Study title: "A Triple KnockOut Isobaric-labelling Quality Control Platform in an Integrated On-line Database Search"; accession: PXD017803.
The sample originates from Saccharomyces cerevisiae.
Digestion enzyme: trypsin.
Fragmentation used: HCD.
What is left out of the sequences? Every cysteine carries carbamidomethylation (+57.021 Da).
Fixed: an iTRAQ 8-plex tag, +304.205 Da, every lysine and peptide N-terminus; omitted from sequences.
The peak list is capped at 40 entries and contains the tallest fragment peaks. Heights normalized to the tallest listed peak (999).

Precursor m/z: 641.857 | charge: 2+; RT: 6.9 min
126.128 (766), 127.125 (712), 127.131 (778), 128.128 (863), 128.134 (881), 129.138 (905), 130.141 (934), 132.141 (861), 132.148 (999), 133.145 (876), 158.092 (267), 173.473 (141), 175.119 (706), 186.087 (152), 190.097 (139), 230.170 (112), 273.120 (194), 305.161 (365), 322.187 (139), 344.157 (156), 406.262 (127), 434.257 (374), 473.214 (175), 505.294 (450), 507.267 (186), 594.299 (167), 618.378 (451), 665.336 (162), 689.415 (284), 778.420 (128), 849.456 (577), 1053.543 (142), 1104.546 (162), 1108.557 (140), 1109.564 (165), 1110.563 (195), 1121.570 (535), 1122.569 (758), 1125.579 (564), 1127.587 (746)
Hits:
1. EALASGQFR (0.99)
Elemental formula: C49[13C]7H91N16[15N]O17; Calculated monoisotopic mass: 1281.6984 Da; Cleavages seen: 7 of 8; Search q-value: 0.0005; Observed mass: 1281.699 Da
Assigned peaks: 175.119 y1, 322.187 y2, 507.267 y4, 594.299 y5, 665.336 y6, 778.420 y7, 849.456 y8, 434.257 b1, 505.294 b2, 618.378 b3, 689.415 b4, 158.092 y1-NH3, 305.161 y2-NH3, 406.262 a1, 273.120 internal SGQ, 344.157 internal ASGQ